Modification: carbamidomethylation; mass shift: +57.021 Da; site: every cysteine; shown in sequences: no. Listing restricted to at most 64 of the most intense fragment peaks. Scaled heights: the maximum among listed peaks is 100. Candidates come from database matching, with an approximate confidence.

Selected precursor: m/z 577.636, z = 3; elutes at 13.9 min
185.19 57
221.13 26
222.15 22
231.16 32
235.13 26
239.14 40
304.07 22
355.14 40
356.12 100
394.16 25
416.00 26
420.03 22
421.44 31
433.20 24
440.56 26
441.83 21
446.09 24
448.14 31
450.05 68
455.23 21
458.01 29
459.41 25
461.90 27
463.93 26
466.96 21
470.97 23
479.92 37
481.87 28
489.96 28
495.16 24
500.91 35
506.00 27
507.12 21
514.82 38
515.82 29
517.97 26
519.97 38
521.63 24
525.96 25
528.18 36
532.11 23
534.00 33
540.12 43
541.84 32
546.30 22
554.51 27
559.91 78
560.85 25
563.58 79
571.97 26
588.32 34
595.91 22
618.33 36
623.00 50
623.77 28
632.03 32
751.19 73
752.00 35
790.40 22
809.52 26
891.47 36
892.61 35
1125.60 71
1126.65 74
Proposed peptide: IVQKHPHTGDGKEER
Confidence: 99%
Not ruled out: n/a
Mods: none
Chemical formula: C73H119N25O24
Protein: Death-associated protein 1 (Dap, Q91XC8)
Position in protein: 26-40
Neutral mass: 1729.886 Da
Order taken from the database: V2-K4, G9-D10, G11-K12
Identified fragments: y_3 +EER at 433.20 | y_5 +GK at 618.33 | y_7 +GD at 790.40 | y_8 +T at 891.47 | y_8(2+) at 446.09 | y_9(2+) +H at 514.82 | y_10 +P at 1125.60 | y_10(2+) at 563.58 | y_11(2+) +H at 632.03 | y_14(2+) +VQK at 809.52 | y_14(3+) at 540.12 | b_4(2+) at 235.13 | b_14(3+) at 519.97 | y_9-H2O(2+) at 506.00 | y_10-H2O(2+) at 554.51 | a_2 at 185.19 | y_2 or b_5(2+) at 304.07 | prec-H2O(3+) at 571.97

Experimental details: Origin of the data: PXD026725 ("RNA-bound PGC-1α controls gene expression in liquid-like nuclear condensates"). Organism of origin: Mus musculus. The peptides come from proteins digested with trypsin. The fragment scans are low resolution (about ±0.5 m/z).